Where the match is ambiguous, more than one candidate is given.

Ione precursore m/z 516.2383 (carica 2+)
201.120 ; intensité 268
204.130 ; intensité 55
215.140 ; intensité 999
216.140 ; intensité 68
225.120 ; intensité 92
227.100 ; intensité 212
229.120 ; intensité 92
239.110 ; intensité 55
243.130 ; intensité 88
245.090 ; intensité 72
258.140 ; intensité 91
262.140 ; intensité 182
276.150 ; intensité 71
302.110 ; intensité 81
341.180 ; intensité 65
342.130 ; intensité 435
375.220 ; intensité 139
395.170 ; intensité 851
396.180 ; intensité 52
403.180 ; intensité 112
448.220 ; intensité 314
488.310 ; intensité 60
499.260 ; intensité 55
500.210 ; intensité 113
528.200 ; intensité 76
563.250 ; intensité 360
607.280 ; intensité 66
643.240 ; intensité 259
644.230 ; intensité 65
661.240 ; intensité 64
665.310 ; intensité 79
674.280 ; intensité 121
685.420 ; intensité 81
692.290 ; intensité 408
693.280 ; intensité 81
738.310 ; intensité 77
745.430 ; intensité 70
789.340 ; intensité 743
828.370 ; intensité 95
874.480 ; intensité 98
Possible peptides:
1. ELPEDWDK, probability 99%
Formula: C46H66N10O17
Matched intensity: 66%
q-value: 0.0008
Taxon: Rattus norvegicus
Cleavage: one end was not made by the enzyme
Order taken from the database: E1-L2, D7-K8
Annotated peaks:
201.120 ; intensité 268 none
204.130 ; intensité 55 none
215.140 ; intensité 999 a_2
216.140 ; intensité 68 none
225.120 ; intensité 92 b_2-H2O
227.100 ; intensité 212 none
229.120 ; intensité 92 none
239.110 ; intensité 55 none
243.130 ; intensité 88 b_2
245.090 ; intensité 72 none
258.140 ; intensité 91 none
262.140 ; intensité 182 y_2
276.150 ; intensité 71 none
302.110 ; intensité 81 none
341.180 ; intensité 65 none
342.130 ; intensité 435 PED internal
375.220 ; intensité 139 none
395.170 ; intensité 851 y_6++
396.180 ; intensité 52 none
403.180 ; intensité 112 none
448.220 ; intensité 314 y_3
488.310 ; intensité 60 none
499.260 ; intensité 55 none
500.210 ; intensité 113 none
528.200 ; intensité 76 none
563.250 ; intensité 360 y_4
607.280 ; intensité 66 none
643.240 ; intensité 259 PEDWD internal
644.230 ; intensité 65 none
661.240 ; intensité 64 none
665.310 ; intensité 79 none
674.280 ; intensité 121 y_5-H2O
685.420 ; intensité 81 none
692.290 ; intensité 408 y_5
693.280 ; intensité 81 none
738.310 ; intensité 77 none
745.430 ; intensité 70 none
789.340 ; intensité 743 y_6
828.370 ; intensité 95 none
874.480 ; intensité 98 none

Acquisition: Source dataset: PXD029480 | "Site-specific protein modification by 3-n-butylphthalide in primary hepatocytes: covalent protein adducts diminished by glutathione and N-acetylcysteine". Sample: Rattus norvegicus. The study compares the hepatotoxicity of 3-n-butylphthalide and its major metabolites in primary human and rat hepatocytes, and maps covalent protein adducts formed by the reactive metabolite 3-OH-NBP. It also tests whether glutathione or N-acetylcysteine reduces these adducts. The single deposited run appears to be a control sample from rat hepatocytes. Enzyme: trypsin. The instrument in this experiment was Q Exactive HF-X.